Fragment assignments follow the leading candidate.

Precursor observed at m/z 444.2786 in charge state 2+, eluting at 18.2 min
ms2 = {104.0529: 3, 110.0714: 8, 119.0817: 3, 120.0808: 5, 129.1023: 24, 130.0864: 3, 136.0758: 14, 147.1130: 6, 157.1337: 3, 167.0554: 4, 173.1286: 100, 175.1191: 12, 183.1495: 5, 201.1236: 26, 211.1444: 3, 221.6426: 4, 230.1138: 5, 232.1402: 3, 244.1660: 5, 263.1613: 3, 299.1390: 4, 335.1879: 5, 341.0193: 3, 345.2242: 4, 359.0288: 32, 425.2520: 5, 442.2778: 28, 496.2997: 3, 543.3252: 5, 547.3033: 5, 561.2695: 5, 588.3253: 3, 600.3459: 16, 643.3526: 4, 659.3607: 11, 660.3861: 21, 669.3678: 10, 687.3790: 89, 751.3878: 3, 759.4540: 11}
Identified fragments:
175.1191	y1
547.3033	y4
660.3861	y5
759.4540	y6
211.1444	b2-NH3
104.0529	M immonium
Top candidate: KVLQMLR - 90%
Mods: none
Chemical formula: C39H74N12O9S
Precursor error: +0.5 ppm
Explained intensity: 11%
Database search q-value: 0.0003
Measured neutral mass: 886.543 Da
Order not fixed by the main ion series: Q4-L6

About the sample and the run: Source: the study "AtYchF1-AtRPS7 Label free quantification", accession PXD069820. Sample organism: Arabidopsis thaliana. Label-free proteomics of Arabidopsis seedlings overexpressing AtYchF1 or AtRPS7 in their respective knockdown mutant backgrounds. Lines expressing interaction-deficient mutant forms are included to assess the functional significance of the YchF1–RPS7 interaction, with Columbia wild type as a control. Sample details: material: whole seedlings; time: 11 days old. Digestion was done with trypsin. MS2 spectra: HCD, acquired on Orbitrap Fusion Lumos.